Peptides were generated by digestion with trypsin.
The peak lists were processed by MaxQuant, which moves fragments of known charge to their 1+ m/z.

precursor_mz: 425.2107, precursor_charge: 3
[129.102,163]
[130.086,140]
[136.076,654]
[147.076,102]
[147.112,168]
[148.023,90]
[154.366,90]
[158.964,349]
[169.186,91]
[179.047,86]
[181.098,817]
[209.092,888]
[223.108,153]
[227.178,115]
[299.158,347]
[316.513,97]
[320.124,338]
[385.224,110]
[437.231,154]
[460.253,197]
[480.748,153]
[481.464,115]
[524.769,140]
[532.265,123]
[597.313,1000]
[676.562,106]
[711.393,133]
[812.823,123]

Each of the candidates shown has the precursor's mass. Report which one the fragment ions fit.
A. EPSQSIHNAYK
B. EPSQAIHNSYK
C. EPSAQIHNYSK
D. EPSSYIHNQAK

EPSSYIHNQAK, choice D. How many b and y ions match? 2 for A, 2 for B, 2 for C and 6 for D.

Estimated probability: 99%
Fragment matches: 129.102 y1-H2O | 130.086 y1-NH3 | 136.076 imm(Y) | 147.112 y1 | 209.092 b2-H2O | 299.158 y5(2+) | 437.231 y7(2+) | 460.253 y4 | 480.748 y8(2+) | 597.313 y5